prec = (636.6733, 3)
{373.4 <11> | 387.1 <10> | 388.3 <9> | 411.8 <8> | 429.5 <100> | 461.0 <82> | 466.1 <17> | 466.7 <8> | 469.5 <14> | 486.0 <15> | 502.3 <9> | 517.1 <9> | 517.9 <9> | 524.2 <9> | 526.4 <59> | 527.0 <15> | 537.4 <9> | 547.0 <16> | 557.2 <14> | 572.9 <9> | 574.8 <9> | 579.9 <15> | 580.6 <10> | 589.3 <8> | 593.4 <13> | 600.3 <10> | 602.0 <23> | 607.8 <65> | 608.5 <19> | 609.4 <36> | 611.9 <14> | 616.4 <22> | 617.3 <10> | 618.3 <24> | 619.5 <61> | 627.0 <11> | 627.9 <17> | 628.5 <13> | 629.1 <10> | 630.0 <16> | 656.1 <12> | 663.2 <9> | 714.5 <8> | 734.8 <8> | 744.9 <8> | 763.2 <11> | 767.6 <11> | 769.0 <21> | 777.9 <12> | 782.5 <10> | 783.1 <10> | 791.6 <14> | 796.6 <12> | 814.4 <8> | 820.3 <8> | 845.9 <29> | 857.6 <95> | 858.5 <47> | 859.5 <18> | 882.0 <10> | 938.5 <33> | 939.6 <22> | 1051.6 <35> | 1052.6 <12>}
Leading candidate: (+43.01)-RVDFETFLPMLQAVAK 0.75
Precursor neutral mass: 1906.998 Da
Interpreted peaks:
{373.4 <11> "none" | 387.1 <10> "none" | 388.3 <9> "none" | 411.8 <8> "none" | 429.5 <100> "y8(2+)" | 461.0 <82> "none" | 466.1 <17> "none" | 466.7 <8> "none" | 469.5 <14> "none" | 486.0 <15> "y9(2+)" | 502.3 <9> "none" | 517.1 <9> "none" | 517.9 <9> "none" | 524.2 <9> "none" | 526.4 <59> "b8(2+)" | 527.0 <15> "none" | 537.4 <9> "none" | 547.0 <16> "none" | 557.2 <14> "none" | 572.9 <9> "none" | 574.8 <9> "b9(2+)" | 579.9 <15> "none" | 580.6 <10> "none" | 589.3 <8> "none" | 593.4 <13> "none" | 600.3 <10> "none" | 602.0 <23> "none" | 607.8 <65> "none" | 608.5 <19> "none" | 609.4 <36> "none" | 611.9 <14> "none" | 616.4 <22> "none" | 617.3 <10> "none" | 618.3 <24> "none" | 619.5 <61> "none" | 627.0 <11> "none" | 627.9 <17> "none" | 628.5 <13> "none" | 629.1 <10> "none" | 630.0 <16> "none" | 656.1 <12> "none" | 663.2 <9> "none" | 714.5 <8> "none" | 734.8 <8> "none" | 744.9 <8> "none" | 763.2 <11> "none" | 767.6 <11> "none" | 769.0 <21> "none" | 777.9 <12> "none" | 782.5 <10> "none" | 783.1 <10> "none" | 791.6 <14> "none" | 796.6 <12> "b13(2+) or y14-18(2+)" | 814.4 <8> "none" | 820.3 <8> "none" | 845.9 <29> "b14(2+) or y15-18(2+)" | 857.6 <95> "y8" | 858.5 <47> "y8+i" | 859.5 <18> "none" | 882.0 <10> "none" | 938.5 <33> "b7" | 939.6 <22> "b7+i" | 1051.6 <35> "b8" | 1052.6 <12> "b8+i"}

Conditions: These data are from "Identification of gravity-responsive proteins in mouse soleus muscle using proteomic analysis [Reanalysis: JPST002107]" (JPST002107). In terms of species, the sample is from Mus musculus. Protease for the digest: trypsin. MS/MS acquired on LTQ Orbitrap Elite. Low-resolution MS/MS; allow 0.5 m/z on fragment masses.